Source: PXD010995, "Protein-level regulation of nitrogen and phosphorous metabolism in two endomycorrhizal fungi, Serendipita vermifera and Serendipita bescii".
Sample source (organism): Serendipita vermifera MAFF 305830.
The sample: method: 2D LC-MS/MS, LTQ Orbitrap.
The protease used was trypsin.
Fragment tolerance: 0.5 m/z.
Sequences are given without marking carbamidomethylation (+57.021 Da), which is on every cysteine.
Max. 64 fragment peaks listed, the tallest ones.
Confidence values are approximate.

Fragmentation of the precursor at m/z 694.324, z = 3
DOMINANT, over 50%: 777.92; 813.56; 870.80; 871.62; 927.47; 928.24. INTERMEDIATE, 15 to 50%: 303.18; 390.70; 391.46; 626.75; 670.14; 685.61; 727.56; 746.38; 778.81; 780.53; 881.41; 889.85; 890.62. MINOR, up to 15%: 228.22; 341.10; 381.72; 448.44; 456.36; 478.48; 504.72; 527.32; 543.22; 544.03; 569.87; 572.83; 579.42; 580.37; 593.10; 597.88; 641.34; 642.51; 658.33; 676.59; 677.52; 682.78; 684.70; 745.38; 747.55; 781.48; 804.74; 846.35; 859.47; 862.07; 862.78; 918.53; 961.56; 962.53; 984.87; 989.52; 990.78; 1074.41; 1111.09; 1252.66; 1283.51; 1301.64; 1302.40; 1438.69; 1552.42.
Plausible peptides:
* INIDATDSGGELDPHGADQR, high, 99%
PTMs: none
Elemental formula: C84H133N27O35
Theoretical neutral mass: 2079.9457 Da
Share of listed intensity explained: 53%
Backbone bonds with an ion: 13 of 19
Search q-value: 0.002
From protein: Macrofage activating glycoprotein (M408DRAFT_332704, A0A0C2W8Q9)
Species: Serendipita vermifera
Precursor neutral mass: 2079.950 Da
Specificity: one end was not made by the enzyme
Order not fixed by the main ion series: G10-E11, P14-D18, Q19-R20
Fragment matches:
228.22,b(2)
303.18,y(2)
341.10,b(3)
390.70,y(7)(2+)
448.44,y(8)(2+)
456.36,b(4)
504.72,y(9)(2+)
527.32,b(5)
597.88,y(11)(2+)
626.75,y(12)(2+)
642.51,b(13)-18(2+)
670.14,y(13)(2+)
727.56,y(14)(2+)
777.92,y(15)(2+)
780.53,y(7)
781.48,y(7) M+1
813.56,y(16)(2+)
859.47,a(9)
862.07,y(17)-18(2+)
870.80,y(17)(2+)
889.85,b(18)(2+)
918.53,y(18)-18(2+)
927.47,y(18)(2+)
984.87,y(19)(2+)
1301.64,b(13)